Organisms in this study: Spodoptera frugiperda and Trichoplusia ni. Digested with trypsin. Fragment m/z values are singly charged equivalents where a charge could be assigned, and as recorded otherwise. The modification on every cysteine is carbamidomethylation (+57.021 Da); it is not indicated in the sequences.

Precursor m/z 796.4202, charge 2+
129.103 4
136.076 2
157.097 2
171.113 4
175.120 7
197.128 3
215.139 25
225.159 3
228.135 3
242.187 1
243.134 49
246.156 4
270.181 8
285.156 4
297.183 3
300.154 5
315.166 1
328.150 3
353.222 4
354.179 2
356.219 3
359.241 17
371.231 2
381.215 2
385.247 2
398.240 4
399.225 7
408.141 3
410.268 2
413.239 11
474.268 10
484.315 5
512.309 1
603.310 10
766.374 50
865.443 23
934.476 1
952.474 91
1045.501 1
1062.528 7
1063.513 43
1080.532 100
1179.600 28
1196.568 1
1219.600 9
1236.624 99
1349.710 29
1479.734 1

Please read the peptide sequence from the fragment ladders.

Precursor neutral mass is 1590.826 Da (m/z 796.4202, charge state 2+).

From a start of water plus a proton (19.018), the y ions read from the C-terminal end:
y1 175.120: +156.102 = R
y2 246.156: +71.036 = A
y3 359.241: +113.085 = L/I
y4 474.268: +115.027 = D
y5 603.310: +129.042 = E
y6 766.374: +163.064 = Y
y7 865.443: +99.069 = V
y8 952.474: +87.031 = S
y9 1080.532: +128.058 = Q
y10 1179.600: +99.068 = V
y11 1236.624: +57.024 = G
y12 1349.710: +113.086 = L/I
Subtracting the last y ion from MH+: 242.12 = perhaps E + L/I, or K + N (order unknown)

b series, read from the N-terminus, starting from a proton (1.007):
b2 243.134: +242.127 = perhaps E + L/I, or K + N (order unknown)
b3 356.219: +113.085 = L/I
b4 413.239: +57.020 = G
b5 512.309: +99.070 = V

These singly charged ions give only part of the sequence: {242.127}LGVQSVYEDLAR. L stands for leucine or isoleucine, which have the same mass.

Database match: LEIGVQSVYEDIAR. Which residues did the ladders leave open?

Gap 242.127 -> LE (242.127)
Peptide mass: 1590.825 Da (calculated).

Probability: 0.99
Identified fragments:
  129.10 internal-GV-CO
  136.08 immonium Y
  157.10 internal-GV
  171.11 internal-IG
  175.12 y1
  215.14 a2
  228.14 internal-VQ
  243.13 b2
  246.16 y2
  270.18 internal-IGV
  285.16 internal-GVQ
  300.15 internal-EIG
  315.17 internal-VQS
  356.22 b3
  359.24 y3
  385.25 a4
  398.24 internal-IGVQ
  399.23 internal-EIGV
  408.14 internal-YED
  413.24 b4
  474.27 y4
  484.32 a5
  512.31 b5
  603.31 y5
  766.37 y6
  865.44 y7
  952.47 y8
  1062.53 y9-H2O
  1063.51 y9-NH3
  1080.53 y9
  1179.60 y10
  1219.60 y11-NH3
  1236.62 y11
  1349.71 y12